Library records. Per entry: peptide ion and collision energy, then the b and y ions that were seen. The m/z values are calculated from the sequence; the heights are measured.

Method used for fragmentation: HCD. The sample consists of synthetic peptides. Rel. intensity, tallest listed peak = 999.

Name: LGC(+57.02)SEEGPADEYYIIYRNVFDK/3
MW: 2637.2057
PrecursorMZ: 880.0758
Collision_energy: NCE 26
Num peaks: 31
147.1128 50 y1
171.1128 40 b2
262.1397 50 y2
331.1435 230 b3
409.2082 50 y3
418.1755 40 b4
471.2456 10 y7++
527.7877 30 y8++
547.2181 60 b5
584.3297 10 y9++
622.3195 10 y5
665.8613 20 y10++
676.2607 80 b6
733.2821 40 b7
747.3930 20 y11++
778.4206 20 y6
811.9143 60 y12++
869.4278 70 y13++
941.4839 40 y7
953.4727 569 y15++
981.9835 999 y16++
1046.5048 659 y17++
1054.5680 50 y8
1111.0260 350 y18++
1154.5420 619 y19++
1167.6521 40 y9
1234.5574 40 y20++
1246.5574 20 b21++
1263.0681 130 y21++
1330.7155 30 y10
1622.8213 10 y12

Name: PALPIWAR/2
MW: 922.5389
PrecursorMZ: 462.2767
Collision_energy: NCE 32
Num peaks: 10
169.0972 759 b2
175.1190 90 y1
246.1561 20 y2
282.1812 110 b3
321.6897 70 y5++
432.2354 80 y3
545.3195 70 y4
642.3722 999 y5
755.4563 210 y6
826.4934 230 y7

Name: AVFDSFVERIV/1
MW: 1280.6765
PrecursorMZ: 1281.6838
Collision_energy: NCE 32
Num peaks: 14
171.1128 40 b2
387.2714 220 y3
433.2082 40 b4
516.3140 40 y4
520.2402 110 b5
615.3824 40 y5
667.3086 90 b6
762.4509 40 y6
766.3770 40 b7
849.4828 999 y7
895.4196 40 b8
964.5098 40 y8
1051.5208 220 b9
1164.6047 50 b10

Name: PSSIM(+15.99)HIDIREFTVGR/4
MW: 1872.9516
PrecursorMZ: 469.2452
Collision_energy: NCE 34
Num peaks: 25
175.1190 60 y1
185.0921 40 b2
232.1404 10 y2
272.1241 20 b3
331.2088 30 y3
335.1549 20 b6++
385.2082 20 b4
432.2565 30 y4
432.7379 10 y7++
448.2457 70 y11+++
449.2104 30 b8++
489.2800 999 y8++
497.2575 30 y12+++
532.2436 10 b5
534.9522 20 y13+++
546.7935 220 y9++
563.9629 30 y14+++
579.3250 30 y5
592.9736 60 y15+++
603.3355 200 y10++
669.3025 20 b6
671.8649 250 y11++
708.3675 50 y6
745.3826 70 y12++
801.9247 10 y13++

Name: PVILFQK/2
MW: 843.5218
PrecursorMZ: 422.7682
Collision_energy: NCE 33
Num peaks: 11
147.1128 340 y1
197.1284 999 b2
275.1714 420 y2
310.2125 509 b3
374.2418 120 y6++
422.2398 829 y3
423.2966 190 b4
535.3239 539 y4
570.3650 60 b5
648.4079 879 y5
747.4763 430 y6

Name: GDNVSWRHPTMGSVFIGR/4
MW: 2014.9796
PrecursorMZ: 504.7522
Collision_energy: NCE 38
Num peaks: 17
173.0557 30 b2
175.1190 460 y1
232.1404 809 y2
246.6501 60 y4++
287.0986 170 b3
345.2245 999 y3
386.1670 60 b4
473.1991 20 b5
476.7228 30 b8++
492.2929 859 y4
525.2492 20 b9++
575.7731 150 b10++
641.2933 70 b11++
669.8040 150 b12++
713.3201 120 b13++
815.3795 150 b7
952.4384 360 b8

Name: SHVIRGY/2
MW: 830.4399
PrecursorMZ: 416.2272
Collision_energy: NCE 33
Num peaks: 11
182.0812 20 y1
225.0982 669 b2
239.1026 10 y2
297.1795 20 b5++
324.1666 90 b3
325.6903 10 b6++
372.7112 320 y6++
395.2037 50 y3
508.2878 400 y4
607.3562 999 y5
744.4152 20 y6

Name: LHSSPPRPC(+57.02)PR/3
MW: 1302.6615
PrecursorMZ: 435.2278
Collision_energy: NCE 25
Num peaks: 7
251.1503 210 b2
338.1823 10 b3
440.2345 40 y7++
483.7505 90 y8++
527.2665 999 y9++
529.2551 20 y4
595.7960 70 y10++

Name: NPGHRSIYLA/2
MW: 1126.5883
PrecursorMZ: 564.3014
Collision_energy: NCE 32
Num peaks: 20
203.1390 400 y2
212.1030 200 b2
269.1244 40 b3
325.1619 120 b6++
366.2024 50 y3
381.7039 509 b7++
430.2429 60 y7++
458.7536 50 y8++
463.2356 999 b8++
507.2800 450 y9++
519.7776 340 b9++
562.2845 50 b5
649.3165 70 b6
722.4196 100 y6
762.4006 260 b7
859.4785 250 y7
916.4999 270 y8
925.4639 370 b8
1013.5527 30 y9
1038.5480 20 b9